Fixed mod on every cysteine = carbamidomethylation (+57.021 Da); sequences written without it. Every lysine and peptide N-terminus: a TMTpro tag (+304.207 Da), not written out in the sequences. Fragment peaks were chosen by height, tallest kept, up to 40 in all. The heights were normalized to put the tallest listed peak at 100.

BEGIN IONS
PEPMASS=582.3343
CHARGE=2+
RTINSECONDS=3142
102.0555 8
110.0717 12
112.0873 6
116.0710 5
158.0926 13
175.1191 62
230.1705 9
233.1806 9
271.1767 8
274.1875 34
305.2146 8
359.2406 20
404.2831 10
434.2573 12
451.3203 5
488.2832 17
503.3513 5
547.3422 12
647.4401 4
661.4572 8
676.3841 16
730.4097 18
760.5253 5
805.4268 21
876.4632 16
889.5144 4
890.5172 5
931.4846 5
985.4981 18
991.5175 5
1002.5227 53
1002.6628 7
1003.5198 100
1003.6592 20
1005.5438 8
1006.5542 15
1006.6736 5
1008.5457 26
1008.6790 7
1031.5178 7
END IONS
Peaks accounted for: 102.0555 immonium E, 112.0873 immonium R-NH3, 158.0926 y1-NH3, 175.1191 y1, 271.1767 y2-NH3, 305.2146 cleaved tag, 359.2406 y3, 434.2573 b1, 488.2832 y4, 547.3422 b2, 676.3841 b3, 730.4097 y6, 805.4268 b4, 876.4632 b5
Peptide call: ELEEALR
Match probability: 45%
Close rivals: ELEEAIR - 40%; EIEEALR - 10%
Leucine and isoleucine cannot be told apart here.
Precursor neutral mass: 1162.654 Da

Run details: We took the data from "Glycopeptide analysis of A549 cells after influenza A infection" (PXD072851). The protease here was trypsin. The method of fragmentation was HCD.